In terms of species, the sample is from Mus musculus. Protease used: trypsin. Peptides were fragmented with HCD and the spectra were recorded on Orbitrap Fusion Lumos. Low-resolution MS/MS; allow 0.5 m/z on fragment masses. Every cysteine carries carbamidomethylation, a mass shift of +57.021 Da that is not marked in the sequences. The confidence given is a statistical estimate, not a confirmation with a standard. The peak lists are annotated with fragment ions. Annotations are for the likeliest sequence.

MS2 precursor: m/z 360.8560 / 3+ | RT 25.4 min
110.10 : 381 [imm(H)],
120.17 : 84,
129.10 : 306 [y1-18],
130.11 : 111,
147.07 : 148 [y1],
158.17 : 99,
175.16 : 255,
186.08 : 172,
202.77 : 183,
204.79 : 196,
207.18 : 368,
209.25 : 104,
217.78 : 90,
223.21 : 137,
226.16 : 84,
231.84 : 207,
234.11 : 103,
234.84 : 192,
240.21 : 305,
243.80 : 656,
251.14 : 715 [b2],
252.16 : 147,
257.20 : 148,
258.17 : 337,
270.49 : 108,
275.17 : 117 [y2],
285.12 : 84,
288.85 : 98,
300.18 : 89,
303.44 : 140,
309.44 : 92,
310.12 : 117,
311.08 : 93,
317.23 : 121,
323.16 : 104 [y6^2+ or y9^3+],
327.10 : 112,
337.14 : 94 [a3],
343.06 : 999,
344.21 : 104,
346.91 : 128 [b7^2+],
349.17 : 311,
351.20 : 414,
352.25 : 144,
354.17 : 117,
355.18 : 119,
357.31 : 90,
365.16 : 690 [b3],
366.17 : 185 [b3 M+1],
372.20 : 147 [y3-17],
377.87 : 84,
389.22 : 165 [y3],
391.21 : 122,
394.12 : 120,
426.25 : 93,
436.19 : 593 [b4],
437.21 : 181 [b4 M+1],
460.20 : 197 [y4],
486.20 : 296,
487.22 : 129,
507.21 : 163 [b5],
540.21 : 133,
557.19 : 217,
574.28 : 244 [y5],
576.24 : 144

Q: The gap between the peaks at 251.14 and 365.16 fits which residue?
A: A gap of 114.02 fits asparagine (N), residue mass 114.04.

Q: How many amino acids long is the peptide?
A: A total of 10 residues.

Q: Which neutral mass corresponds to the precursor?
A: Take the m/z, subtract 1.00728, multiply what remains by 3, and you get 1079.546 Da.

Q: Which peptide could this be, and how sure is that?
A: LHNAANANQK
How sure: confident, 99%

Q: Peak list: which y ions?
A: y1, y2, y3, y4 and y5.